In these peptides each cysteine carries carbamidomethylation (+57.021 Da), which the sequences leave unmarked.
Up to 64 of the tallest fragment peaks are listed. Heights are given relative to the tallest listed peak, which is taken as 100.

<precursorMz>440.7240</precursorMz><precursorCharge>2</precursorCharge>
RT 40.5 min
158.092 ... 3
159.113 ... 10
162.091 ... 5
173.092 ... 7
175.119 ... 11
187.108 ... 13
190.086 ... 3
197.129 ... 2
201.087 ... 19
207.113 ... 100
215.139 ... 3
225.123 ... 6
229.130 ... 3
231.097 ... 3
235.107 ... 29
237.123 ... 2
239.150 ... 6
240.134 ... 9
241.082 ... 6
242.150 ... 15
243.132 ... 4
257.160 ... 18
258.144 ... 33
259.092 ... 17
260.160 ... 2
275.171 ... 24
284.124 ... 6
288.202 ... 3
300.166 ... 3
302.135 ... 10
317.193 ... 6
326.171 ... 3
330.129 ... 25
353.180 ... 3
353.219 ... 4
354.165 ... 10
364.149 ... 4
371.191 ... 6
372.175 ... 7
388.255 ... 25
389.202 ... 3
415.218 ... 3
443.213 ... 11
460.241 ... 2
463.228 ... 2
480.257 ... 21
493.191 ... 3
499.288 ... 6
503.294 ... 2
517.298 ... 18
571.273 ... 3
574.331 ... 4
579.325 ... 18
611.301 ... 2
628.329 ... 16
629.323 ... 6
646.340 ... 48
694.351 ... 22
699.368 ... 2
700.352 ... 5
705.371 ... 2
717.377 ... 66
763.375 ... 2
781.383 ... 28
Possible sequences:
1. YAEELQK | 0.99
Calculated mass: 879.4338 Da
Precursor error: -0.4 ppm
Backbone bonds with an ion: 5 of 6
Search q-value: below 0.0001
Source protein: Oxidoreductase, FAD-binding protein (SPOA0208, Q5LL21)
Location: 35-41
Organism: Ruegeria pomeroyi
Precursor neutral mass: 879.433 Da
Labelled peaks: internal-AE-28 (173.092); internal-AE (201.087); a2 (207.113); internal-EL-28 (215.139); internal-EL-18 (225.123); internal-EE-28 (231.097); b2 (235.107); internal-EE-18 (241.082); internal-LQ (242.150); internal-EL (243.132); y2-18 (257.160); y2-17 (258.144); internal-EE (259.092); y2 (275.171); internal-AEE (330.129); internal-ELQ-18 (353.180); internal-EEL-18 (354.165); b3 (364.149); internal-ELQ (371.191); internal-EEL (372.175); y3 (388.255); internal-AEEL (443.213); b4 (493.191); y4-18 (499.288); y4 (517.298); y5-18 (628.329); y5 (646.340); y6-18 (699.368); y6-17 (700.352); y6 (717.377)
Looks chimeric with: VSDVYAAR (2+, m/z 440.73): y1 (175.119); b2 (187.108); b3 (302.135); y3 (317.193); y4 (480.257); y5 (579.325); y6 (694.351); y7 (781.383)

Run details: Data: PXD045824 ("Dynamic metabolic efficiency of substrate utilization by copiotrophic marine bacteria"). Organisms in this study: Alteromonas macleodii and Ruegeria pomeroyi DSS-3. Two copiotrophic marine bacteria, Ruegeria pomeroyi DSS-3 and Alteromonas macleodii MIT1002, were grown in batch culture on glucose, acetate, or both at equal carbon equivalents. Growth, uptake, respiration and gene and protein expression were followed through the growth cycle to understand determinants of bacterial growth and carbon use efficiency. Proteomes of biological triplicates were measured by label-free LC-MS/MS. Sample details: strain: DSS-3; material: cells; medium: acetate. Protein cleavage by trypsin. Mass spectrometer: Orbitrap Fusion.